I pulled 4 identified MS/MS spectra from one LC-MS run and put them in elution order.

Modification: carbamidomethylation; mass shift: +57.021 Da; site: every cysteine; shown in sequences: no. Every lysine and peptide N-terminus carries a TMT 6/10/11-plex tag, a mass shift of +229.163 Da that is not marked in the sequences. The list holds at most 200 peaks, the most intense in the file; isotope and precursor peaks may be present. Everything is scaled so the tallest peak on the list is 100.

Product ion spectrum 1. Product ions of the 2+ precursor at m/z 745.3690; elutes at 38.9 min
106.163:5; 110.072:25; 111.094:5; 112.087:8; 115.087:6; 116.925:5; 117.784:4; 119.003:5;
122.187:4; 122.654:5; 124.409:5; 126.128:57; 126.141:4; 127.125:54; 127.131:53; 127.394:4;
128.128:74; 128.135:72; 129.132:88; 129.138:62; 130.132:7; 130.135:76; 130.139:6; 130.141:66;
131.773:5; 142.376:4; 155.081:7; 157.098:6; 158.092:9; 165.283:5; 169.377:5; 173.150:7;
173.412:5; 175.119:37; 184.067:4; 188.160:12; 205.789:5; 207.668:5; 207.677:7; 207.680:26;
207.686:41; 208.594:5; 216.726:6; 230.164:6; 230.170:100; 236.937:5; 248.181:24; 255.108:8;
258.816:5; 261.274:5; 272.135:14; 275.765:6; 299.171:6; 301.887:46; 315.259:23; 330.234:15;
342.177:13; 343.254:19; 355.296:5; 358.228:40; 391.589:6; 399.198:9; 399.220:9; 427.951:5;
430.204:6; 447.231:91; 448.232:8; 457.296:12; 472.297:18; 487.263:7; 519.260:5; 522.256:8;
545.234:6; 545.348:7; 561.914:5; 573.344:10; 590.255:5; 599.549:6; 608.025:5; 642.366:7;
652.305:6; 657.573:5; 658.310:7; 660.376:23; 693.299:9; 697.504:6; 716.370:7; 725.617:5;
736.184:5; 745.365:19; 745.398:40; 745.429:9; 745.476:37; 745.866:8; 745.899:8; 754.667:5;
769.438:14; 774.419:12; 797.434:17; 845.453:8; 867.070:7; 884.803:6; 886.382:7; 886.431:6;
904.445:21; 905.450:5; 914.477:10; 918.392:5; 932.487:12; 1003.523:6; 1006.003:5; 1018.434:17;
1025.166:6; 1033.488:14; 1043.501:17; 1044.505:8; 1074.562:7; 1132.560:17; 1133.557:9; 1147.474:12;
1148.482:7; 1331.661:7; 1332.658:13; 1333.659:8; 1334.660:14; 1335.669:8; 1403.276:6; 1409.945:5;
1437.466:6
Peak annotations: 110.072 is immonium H | 112.087 is immonium R-NH3 | 126.128 is reporter | 127.125 is reporter | 127.131 is reporter | 128.128 is reporter | 128.135 is reporter | 129.132 is reporter | 129.138 is reporter | 130.132 is reporter | 130.135 is reporter | 130.139 is reporter | 130.141 is reporter | 158.092 is y1-NH3 | 175.119 is y1 | 230.170 is tag ion | 272.135 is y2-NH3 | 315.259 is a1 | 343.254 is b1 | 399.220 is b5++ | 430.204 is y4-NH3 | 447.231 is y4 | 448.232 is y4 M+1 | 472.297 is b2 | 522.256 is b7++ | 545.234 is y5-NH3 | 545.348 is a3 | 573.344 is b3 | 642.366 is b4-H2O | 658.310 is b10++ | 660.376 is b4 | 693.299 is y6 | 745.365 is precursor++ | 769.438 is a5 | 797.434 is b5 | 1018.434 is y9 | 1043.501 is b7 | 1044.505 is b7 M+1 | 1147.474 is y10 | 1148.482 is y10 M+1
Proposed peptide: IETSHMDGTNR
Certainty: 0.99
Further peaks fit a co-eluting peptide: QVESTASAAGPSR (2+, m/z 745.40): 457.296 is b2 | 487.263 is y5 | 716.370 is y8 | 774.419 is b5 | 845.453 is b6 | 904.445 is y10 | 932.487 is b7 | 1003.523 is b8 | 1033.488 is y11 | 1074.562 is b9 | 1132.560 is y12

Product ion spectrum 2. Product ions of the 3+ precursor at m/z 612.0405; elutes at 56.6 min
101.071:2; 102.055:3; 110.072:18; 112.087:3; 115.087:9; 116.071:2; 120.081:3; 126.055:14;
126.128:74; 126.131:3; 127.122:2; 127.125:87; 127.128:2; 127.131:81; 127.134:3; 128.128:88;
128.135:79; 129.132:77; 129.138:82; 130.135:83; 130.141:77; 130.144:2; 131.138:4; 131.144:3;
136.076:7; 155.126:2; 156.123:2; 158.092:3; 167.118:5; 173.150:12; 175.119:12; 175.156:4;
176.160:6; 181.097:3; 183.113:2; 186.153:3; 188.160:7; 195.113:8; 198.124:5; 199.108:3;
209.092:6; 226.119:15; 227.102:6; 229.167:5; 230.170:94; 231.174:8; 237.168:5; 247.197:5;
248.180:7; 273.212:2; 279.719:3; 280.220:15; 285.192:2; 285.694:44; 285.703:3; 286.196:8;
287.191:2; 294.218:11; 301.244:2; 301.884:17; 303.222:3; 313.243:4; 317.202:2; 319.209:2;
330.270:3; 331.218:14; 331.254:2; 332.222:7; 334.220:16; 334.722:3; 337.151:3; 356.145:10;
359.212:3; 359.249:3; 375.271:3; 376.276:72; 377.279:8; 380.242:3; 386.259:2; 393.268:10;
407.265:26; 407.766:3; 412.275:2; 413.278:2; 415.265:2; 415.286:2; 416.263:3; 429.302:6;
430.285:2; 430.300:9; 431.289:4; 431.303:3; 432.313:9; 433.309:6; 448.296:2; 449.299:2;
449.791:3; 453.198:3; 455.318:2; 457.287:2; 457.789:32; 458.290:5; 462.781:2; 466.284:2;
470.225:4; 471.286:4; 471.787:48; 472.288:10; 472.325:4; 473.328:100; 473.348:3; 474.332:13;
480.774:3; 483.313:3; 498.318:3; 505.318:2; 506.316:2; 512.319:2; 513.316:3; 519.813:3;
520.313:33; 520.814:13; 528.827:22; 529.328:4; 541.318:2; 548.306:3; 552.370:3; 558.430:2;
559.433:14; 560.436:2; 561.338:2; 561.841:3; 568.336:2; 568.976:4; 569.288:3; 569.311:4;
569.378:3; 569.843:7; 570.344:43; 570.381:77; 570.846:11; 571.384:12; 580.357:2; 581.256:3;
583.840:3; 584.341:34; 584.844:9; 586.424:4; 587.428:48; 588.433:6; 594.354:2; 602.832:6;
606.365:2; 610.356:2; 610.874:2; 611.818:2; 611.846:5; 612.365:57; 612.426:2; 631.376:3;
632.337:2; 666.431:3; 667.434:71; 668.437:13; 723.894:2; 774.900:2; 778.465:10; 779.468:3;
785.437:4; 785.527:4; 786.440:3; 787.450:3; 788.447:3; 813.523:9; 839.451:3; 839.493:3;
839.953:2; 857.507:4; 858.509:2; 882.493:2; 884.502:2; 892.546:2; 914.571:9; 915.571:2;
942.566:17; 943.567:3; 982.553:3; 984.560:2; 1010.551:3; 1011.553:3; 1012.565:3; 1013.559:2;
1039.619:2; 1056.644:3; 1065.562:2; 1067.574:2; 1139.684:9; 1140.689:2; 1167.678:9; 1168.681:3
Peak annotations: 101.071 is immonium Q | 102.055 is immonium E | 126.128 is reporter | 126.131 is reporter | 127.122 is reporter | 127.125 is reporter | 127.128 is reporter | 127.131 is reporter | 127.134 is reporter | 128.128 is reporter | 128.135 is reporter | 129.132 is reporter | 129.138 is reporter | 130.135 is reporter | 130.141 is reporter | 130.144 is reporter | 131.138 is reporter | 131.144 is reporter | 167.118 is PP-CO internal | 195.113 is PP internal | 198.124 is PQ-CO internal | 199.108 is PE-CO internal | 209.092 is PE-H2O internal | 226.119 is PQ internal | 227.102 is PE internal | 230.170 is tag ion | 231.174 is tag ion M+1 | 237.168 is y2++ | 285.694 is y3++ | 286.196 is y3++ M+1 | 294.218 is b1++ | 334.220 is y4++ | 334.722 is y4++ M+1 | 356.145 is PEE internal | 359.249 is y1-NH3 | 376.276 is y1 | 377.279 is y1 M+1 | 407.265 is b3++ | 407.766 is b3++ M+1 | 453.198 is PEEP internal | 455.318 is y2-H2O | 462.781 is b4-H2O++ | 471.787 is b4++ | 472.288 is b4++ M+1 | 473.328 is y2 | 474.332 is y2 M+1 | 520.313 is b5++ | 520.814 is b5++ M+1 | 552.370 is y3-H2O | 559.433 is a1 | 560.436 is a1 M+1 | 570.381 is y3 | 571.384 is y3 M+1 | 581.256 is PEEPQ internal | 584.341 is b6++ | 584.844 is b6++ M+1 | 587.428 is b1 | 588.433 is b1 M+1 | 606.365 is precursor-NH3+++ | 667.434 is y4 | 668.437 is y4 M+1 | 778.465 is y5-NH3 | 779.468 is y5-NH3 M+1 | 785.527 is a3 | 813.523 is b3 | 892.546 is y6 | 914.571 is a4 | 915.571 is a4 M+1 | 942.566 is b4 | 943.567 is b4 M+1 | 1039.619 is b5 | 1139.684 is a6 | 1140.689 is a6 M+1 | 1167.678 is b6 | 1168.681 is b6 M+1
Proposed peptide: KPEEPQPPPK
Certainty: 0.99

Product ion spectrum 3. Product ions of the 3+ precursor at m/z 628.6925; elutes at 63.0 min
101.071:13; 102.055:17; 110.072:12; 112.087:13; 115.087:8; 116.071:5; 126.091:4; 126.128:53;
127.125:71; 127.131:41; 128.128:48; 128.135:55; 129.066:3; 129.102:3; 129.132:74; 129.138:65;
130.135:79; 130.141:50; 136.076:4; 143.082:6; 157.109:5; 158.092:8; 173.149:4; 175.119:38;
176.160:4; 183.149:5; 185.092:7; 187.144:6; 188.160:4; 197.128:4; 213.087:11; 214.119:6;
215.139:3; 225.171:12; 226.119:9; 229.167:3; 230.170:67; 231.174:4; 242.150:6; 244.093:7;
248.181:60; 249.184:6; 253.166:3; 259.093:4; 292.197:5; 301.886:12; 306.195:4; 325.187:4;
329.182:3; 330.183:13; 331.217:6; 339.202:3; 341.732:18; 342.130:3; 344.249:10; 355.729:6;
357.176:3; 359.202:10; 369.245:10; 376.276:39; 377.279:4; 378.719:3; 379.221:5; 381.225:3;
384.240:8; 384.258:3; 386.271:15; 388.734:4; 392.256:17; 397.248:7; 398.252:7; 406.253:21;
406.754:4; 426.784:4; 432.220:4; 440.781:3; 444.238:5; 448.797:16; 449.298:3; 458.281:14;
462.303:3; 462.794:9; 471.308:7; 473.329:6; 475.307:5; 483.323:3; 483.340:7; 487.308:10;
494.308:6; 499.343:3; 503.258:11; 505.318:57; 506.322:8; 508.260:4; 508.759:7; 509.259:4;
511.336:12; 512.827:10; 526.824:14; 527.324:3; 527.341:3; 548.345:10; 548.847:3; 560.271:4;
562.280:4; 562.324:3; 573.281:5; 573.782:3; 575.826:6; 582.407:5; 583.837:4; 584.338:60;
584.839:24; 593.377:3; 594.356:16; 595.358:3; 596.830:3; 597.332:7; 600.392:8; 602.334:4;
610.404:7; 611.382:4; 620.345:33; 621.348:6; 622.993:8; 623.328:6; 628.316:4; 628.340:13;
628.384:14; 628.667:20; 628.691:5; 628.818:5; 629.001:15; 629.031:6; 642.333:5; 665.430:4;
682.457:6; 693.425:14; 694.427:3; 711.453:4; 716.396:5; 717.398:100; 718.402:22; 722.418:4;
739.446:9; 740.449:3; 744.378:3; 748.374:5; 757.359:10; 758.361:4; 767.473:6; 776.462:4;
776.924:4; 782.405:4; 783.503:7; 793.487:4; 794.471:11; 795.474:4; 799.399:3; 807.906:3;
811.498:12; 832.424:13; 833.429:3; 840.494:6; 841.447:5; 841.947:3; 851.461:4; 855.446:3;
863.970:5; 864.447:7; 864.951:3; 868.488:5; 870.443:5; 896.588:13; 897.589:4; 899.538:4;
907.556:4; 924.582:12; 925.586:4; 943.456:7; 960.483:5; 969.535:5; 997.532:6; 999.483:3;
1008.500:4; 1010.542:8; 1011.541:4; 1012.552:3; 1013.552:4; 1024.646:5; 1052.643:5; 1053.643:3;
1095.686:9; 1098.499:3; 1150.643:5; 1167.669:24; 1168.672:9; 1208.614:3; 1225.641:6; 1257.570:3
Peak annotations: 101.071 is immonium Q | 102.055 is immonium E | 112.087 is immonium R-NH3 | 126.128 is reporter | 127.125 is reporter | 127.131 is reporter | 128.128 is reporter | 128.135 is reporter | 129.132 is reporter | 129.138 is reporter | 130.135 is reporter | 130.141 is reporter | 185.092 is DP-CO internal | 187.144 is TL-CO internal | 197.128 is TL-H2O internal | 213.087 is DP internal | 215.139 is TL internal | 226.119 is PQ internal | 230.170 is tag ion | 231.174 is tag ion M+1 | 242.150 is LQ internal | 244.093 is QD internal | 253.166 is y2++ | 306.195 is b3++ | 325.187 is PQV internal | 329.182 is QVT internal | 342.130 is PDE internal | 355.729 is b4++ | 357.176 is LQD internal | 359.202 is y4++ | 376.276 is y1 | 377.279 is y1 M+1 | 386.271 is b1 | 397.248 is b5-H2O++ | 406.253 is b5++ | 406.754 is b5++ M+1 | 462.794 is b6++ | 483.323 is b2 | 487.308 is y2-H2O | 505.318 is y2 | 506.322 is y2 M+1 | 526.824 is b7++ | 527.324 is b7++ M+1 | 575.826 is b8-NH3++ | 584.338 is b8++ | 584.839 is b8++ M+1 | 593.377 is b3-H2O | 594.356 is b3-NH3 | 595.358 is b3-NH3 M+1 | 602.334 is y3-H2O | 611.382 is b3 | 620.345 is y3 | 621.348 is y3 M+1 | 628.691 is precursor+++ | 629.031 is precursor+++ M+1 | 693.425 is b4-NH3 | 694.427 is b4-NH3 M+1 | 717.398 is y4 | 718.402 is y4 M+1 | 783.503 is a5 | 793.487 is b5-H2O | 794.471 is b5-NH3 | 795.474 is b5-NH3 M+1 | 811.498 is b5 | 832.424 is y5 | 833.429 is y5 M+1 | 896.588 is a6 | 897.589 is a6 M+1 | 907.556 is b6-NH3 | 924.582 is b6 | 925.586 is b6 M+1 | 943.456 is y6-NH3 | 960.483 is y6 | 1024.646 is a7 | 1052.643 is b7 | 1053.643 is b7 M+1 | 1150.643 is b8-NH3 | 1167.669 is b8 | 1168.672 is b8 M+1
Proposed peptide: RPQVTLQDPDEK
Certainty: 0.99

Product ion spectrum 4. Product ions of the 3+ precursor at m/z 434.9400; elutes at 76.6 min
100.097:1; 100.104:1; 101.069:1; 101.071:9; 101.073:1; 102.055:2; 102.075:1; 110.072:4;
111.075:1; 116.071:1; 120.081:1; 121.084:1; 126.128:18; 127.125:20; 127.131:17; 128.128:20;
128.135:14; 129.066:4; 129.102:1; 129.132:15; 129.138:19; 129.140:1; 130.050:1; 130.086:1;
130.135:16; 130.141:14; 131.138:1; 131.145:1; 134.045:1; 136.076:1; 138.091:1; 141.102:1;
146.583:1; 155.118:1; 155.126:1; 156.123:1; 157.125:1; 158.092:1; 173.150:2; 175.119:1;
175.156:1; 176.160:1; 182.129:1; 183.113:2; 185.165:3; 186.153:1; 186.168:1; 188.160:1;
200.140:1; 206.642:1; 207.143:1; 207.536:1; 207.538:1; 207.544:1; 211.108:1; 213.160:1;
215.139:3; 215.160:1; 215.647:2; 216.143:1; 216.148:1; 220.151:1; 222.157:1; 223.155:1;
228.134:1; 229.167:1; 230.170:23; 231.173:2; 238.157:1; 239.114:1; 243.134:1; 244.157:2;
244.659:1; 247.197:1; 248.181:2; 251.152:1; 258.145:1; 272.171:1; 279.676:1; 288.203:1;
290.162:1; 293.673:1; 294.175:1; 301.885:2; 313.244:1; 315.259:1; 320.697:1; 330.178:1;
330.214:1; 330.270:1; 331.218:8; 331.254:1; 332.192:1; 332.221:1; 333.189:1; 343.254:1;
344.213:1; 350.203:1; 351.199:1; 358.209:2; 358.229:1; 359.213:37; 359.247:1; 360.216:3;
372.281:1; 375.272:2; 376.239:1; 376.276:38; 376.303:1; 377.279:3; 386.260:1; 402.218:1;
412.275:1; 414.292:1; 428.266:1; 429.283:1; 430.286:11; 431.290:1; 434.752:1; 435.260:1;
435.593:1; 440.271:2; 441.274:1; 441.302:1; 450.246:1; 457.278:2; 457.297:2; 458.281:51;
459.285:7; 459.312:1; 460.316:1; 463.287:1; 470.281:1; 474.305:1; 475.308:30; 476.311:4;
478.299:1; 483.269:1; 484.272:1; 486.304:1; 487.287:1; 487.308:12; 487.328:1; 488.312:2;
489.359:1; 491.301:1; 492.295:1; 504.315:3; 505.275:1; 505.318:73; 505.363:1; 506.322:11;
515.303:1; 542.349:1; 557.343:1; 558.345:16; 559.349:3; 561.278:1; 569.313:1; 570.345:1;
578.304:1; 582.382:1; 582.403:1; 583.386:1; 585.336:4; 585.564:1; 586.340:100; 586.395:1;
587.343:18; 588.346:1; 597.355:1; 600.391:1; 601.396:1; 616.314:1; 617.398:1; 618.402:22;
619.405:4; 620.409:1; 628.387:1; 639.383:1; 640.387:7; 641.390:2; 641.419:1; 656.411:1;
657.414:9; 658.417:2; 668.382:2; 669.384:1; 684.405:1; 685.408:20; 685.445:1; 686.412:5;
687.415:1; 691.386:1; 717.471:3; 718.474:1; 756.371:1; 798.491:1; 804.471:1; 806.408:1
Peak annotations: 101.071 is immonium Q | 102.055 is immonium E | 102.075 is immonium Q M+1 | 126.128 is reporter | 127.125 is reporter | 127.131 is reporter | 128.128 is reporter | 128.135 is reporter | 129.132 is reporter | 129.138 is reporter | 129.140 is reporter | 130.135 is reporter | 130.141 is reporter | 131.138 is reporter | 131.145 is reporter | 185.165 is VI-CO internal | 186.168 is VI-CO internal M+1 | 200.140 is VQ-CO internal | 213.160 is VI internal | 215.139 is IE-CO internal | 216.143 is IE-CO internal M+1 | 228.134 is VQ internal | 230.170 is tag ion | 231.173 is tag ion M+1 | 243.134 is IE internal | 244.157 is y2-H2O++ | 244.659 is y2-H2O++ M+1 | 331.218 is a1 | 332.221 is a1 M+1 | 359.213 is b1 | 359.247 is y1-NH3 | 360.216 is b1 M+1 | 376.276 is y1 | 377.279 is y1 M+1 | 430.286 is a2 | 431.290 is a2 M+1 | 440.271 is b2-H2O | 441.274 is b2-H2O M+1 | 458.281 is b2 | 459.285 is b2 M+1 | 487.308 is y2-H2O | 488.312 is y2-H2O M+1 | 505.318 is y2 | 506.322 is y2 M+1 | 558.345 is a3 | 559.349 is a3 M+1 | 569.313 is b3-NH3 | 586.340 is b3 | 587.343 is b3 M+1 | 588.346 is b3 M+2 | 600.391 is y3-H2O | 601.396 is y3-H2O M+1 | 618.402 is y3 | 619.405 is y3 M+1 | 620.409 is y3 M+2 | 657.414 is a4 | 658.417 is a4 M+1 | 668.382 is b4-NH3 | 669.384 is b4-NH3 M+1 | 685.408 is b4 | 686.412 is b4 M+1 | 687.415 is b4 M+2 | 717.471 is y4 | 718.474 is y4 M+1 | 798.491 is b5
Proposed peptide: EVQVIEK
Certainty: 0.99
Further peaks fit a co-eluting peptide: RDLLQQFR (3+, m/z 435.59): 175.119 is y1 | 450.246 is y3 | 578.304 is y4 | 691.386 is y5 | 804.471 is y6

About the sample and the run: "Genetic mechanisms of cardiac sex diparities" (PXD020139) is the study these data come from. The sample comes from Mus musculus. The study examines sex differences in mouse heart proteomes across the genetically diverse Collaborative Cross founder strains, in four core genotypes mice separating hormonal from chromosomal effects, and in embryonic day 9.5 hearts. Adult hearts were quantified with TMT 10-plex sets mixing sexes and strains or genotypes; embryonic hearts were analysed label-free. Hearts lysed with or without subcellular fractionation, reduced (TCEP), alkylated (CAM), methanol/chloroform precipitated, trypsin digested, TMT 10-plex labelled (adult) or label-free (e9.5), StageTip or high-pH reversed-phase fractionated into 10 fractions, LC-MS/MS on Q Exactive HF. Sample conditions: material: heart; mixed conditions: sexes and strains or genotypes in one TMT set; fraction: 3. Cleaved with trypsin. Instrument = Q Exactive HF; fragmentation = HCD.